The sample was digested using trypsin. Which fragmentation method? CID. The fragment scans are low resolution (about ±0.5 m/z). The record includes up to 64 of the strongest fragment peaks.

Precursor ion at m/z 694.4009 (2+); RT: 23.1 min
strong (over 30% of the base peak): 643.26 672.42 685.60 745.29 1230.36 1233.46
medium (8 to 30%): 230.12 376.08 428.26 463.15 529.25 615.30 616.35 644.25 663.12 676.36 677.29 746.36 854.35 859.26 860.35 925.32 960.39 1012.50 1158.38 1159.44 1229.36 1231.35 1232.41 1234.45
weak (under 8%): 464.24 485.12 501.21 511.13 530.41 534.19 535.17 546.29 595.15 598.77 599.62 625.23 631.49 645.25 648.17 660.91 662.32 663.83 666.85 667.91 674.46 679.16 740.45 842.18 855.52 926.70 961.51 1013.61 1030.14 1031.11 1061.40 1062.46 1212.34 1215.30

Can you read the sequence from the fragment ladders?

Precursor at m/z 694.4009 and 2+, hence neutral mass 1386.787 Da.

The y ladder begins at 19.018 (water plus a proton) and is read from the C-terminus:
y1 376.08: +357.06 = K(+229.16)
y2 463.15: +87.07 = S
y3 534.19: +71.04 = A
y4 648.17: +113.98 = N
y5 745.29: +97.12 = P
y6 859.26: +113.97 = N
y7 960.39: +101.13 = T
y8 1061.40: +101.01 = T
Intact peptide (MH+) less the final y ion: 326.39 = P with the terminal +229.16

b series read N-terminus first; origin at a proton (1.007):
b2 428.26: +427.25 = maybe P + T, or V + V, after taking off the terminal +229.16; order not shown
b3 529.25: +100.99 = T
b4 643.26: +114.01 = N
b5 740.45: +97.19 = P
b6 854.35: +113.90 = N
b7 925.32: +70.97 = A
b8 1012.50: +87.18 = S
From the last b ion up to MH+ less water: 357.28 = K(+229.16)

Matched to (tmt)-PTTNPNASK(tmt), 1386.787 Da calc.

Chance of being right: 99%
Ion assignments: y5 = 745.29, precursor-H2O^2 = 685.60, b4 = 643.26, y6 = 859.26, y5 M+1 = 746.36, b4 M+1 = 644.25, y2 = 463.15, b3 = 529.25, a4 = 615.30, y7 = 960.39, y1 = 376.08, b2 = 428.26, b8 = 1012.50, b7 = 925.32, b6 = 854.35, y6 M+1 = 860.35, y3 = 534.19, b4-H2O = 625.23, a3 = 501.21, y7 M+1 = 961.51, y4 = 648.17, b3-H2O = 511.13, y8 = 1061.40, b8 M+1 = 1013.61, b6 M+1 = 855.52, b3 M+1 = 530.41, y8 M+1 = 1062.46, b5 = 740.45, y3 M+1 = 535.17, y2 M+1 = 464.24